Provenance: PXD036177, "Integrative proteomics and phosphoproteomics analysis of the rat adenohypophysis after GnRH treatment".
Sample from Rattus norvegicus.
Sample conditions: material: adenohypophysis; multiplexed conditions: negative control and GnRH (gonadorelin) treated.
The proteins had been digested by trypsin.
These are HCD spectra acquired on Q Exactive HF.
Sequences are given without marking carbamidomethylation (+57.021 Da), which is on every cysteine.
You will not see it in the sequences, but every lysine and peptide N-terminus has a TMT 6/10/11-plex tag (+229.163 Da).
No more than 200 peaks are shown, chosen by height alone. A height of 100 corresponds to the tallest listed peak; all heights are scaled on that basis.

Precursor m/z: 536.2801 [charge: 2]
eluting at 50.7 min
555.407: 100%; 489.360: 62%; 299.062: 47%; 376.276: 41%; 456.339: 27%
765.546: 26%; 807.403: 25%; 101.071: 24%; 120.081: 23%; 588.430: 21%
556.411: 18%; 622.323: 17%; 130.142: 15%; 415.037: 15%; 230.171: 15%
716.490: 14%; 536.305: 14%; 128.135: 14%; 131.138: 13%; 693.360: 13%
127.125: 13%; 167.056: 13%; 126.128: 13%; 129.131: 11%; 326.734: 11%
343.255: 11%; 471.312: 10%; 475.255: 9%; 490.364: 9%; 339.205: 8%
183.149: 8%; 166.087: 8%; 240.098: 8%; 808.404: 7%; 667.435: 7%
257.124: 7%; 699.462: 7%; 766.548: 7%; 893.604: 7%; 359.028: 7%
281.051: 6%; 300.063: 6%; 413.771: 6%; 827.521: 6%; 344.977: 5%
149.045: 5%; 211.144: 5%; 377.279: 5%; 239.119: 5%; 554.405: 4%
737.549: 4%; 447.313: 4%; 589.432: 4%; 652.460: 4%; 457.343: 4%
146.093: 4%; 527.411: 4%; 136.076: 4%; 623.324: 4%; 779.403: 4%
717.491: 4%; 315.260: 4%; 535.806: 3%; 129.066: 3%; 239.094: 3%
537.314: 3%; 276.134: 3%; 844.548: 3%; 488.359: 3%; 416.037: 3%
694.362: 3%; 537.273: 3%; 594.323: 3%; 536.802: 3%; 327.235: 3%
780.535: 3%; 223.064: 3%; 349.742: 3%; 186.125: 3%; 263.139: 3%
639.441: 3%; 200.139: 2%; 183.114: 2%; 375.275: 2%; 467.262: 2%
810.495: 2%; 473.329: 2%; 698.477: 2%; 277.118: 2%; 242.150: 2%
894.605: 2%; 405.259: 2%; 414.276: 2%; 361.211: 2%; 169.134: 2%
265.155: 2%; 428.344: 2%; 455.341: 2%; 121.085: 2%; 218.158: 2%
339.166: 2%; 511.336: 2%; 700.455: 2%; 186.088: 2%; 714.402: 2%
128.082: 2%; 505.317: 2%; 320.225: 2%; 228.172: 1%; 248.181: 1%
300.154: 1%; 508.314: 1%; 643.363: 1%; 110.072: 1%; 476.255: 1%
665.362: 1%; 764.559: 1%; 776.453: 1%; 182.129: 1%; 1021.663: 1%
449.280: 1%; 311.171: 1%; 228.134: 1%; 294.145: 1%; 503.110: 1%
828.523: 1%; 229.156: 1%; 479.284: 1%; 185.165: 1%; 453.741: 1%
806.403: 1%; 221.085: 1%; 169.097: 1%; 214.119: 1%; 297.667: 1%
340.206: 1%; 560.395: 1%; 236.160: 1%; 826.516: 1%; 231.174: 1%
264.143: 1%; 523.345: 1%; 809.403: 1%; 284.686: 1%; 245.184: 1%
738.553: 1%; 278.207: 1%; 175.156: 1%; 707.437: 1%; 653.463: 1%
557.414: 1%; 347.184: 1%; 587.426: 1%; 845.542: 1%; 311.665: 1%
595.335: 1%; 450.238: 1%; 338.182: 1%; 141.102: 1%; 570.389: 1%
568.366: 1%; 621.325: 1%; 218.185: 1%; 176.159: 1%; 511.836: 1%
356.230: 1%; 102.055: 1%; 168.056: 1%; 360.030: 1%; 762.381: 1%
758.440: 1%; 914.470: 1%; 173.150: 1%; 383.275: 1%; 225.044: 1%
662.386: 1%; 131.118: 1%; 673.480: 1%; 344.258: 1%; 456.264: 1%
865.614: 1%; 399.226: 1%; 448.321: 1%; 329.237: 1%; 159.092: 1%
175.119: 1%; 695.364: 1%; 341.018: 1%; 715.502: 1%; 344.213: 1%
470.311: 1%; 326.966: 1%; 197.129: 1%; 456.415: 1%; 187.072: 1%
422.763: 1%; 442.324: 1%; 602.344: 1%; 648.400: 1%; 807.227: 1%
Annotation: 166.087 [y1], 265.155 [y2], 450.238 [y4], 361.211 [b1], 475.255 [b2], 622.323 [b3], 693.360 [b4], 807.403 [b5], 594.323 [a3], 665.362 [a4], 779.403 [a5], 120.081 [immonium F], 230.171 [cleaved tag], 126.128 [tag reporter], 127.125 [tag reporter], 128.135 [tag reporter], 129.131 [tag reporter], 130.142 [tag reporter], 131.138 [tag reporter], 121.085 [immonium F isotope], 231.174 [cleaved tag isotope], 476.255 [b2 isotope], 623.324 [b3 isotope], 694.362 [b4 isotope], 695.364 [b4 2nd isotope], 808.404 [b5 isotope], 809.403 [b5 2nd isotope]
Proposed peptide: MNFANVF
Estimated probability: 60%
Alternatives: none
Neutral mass: 1070.546 Da